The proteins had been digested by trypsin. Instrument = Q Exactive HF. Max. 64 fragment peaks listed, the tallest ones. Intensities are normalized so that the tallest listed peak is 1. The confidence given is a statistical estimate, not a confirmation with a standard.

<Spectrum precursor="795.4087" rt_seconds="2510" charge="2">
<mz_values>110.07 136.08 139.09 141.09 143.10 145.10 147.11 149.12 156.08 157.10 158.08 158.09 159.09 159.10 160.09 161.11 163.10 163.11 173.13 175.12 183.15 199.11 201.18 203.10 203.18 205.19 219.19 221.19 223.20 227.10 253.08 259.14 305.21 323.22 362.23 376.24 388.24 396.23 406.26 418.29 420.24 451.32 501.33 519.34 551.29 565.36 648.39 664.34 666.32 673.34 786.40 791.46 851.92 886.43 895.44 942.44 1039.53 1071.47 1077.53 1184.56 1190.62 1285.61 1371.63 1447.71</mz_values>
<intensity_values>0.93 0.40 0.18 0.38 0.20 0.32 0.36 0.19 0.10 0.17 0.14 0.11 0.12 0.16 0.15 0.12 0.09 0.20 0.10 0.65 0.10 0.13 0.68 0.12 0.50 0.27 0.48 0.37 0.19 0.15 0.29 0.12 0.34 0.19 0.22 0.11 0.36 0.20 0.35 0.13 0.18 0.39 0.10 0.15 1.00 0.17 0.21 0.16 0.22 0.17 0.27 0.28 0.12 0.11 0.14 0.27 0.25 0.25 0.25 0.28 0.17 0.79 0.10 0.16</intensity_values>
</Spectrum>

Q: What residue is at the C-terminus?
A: It is arginine (R).

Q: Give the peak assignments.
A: 175.12 [y1], 551.29 [y4], 666.32 [y5], 942.44 [y7], 1071.47 [y8], 1184.56 [y9], 406.26 [b1], 519.34 [b2], 648.39 [b3], 1039.53 [b6], 158.09 [y1-NH3], 259.14 [y2-NH3], 501.33 [b2-H2O], 786.40 [precursor-H2O++]

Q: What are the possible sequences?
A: {"[iTRAQ8plex]-TIEFEDFQTR": 0.99}

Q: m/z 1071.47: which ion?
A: mz=1071.47; ion=y8; description=the last 8 residues (EFEDFQTR), charge 1+

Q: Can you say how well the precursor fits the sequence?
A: By calculation the m/z is 795.4093, which means an error of -0.7 ppm.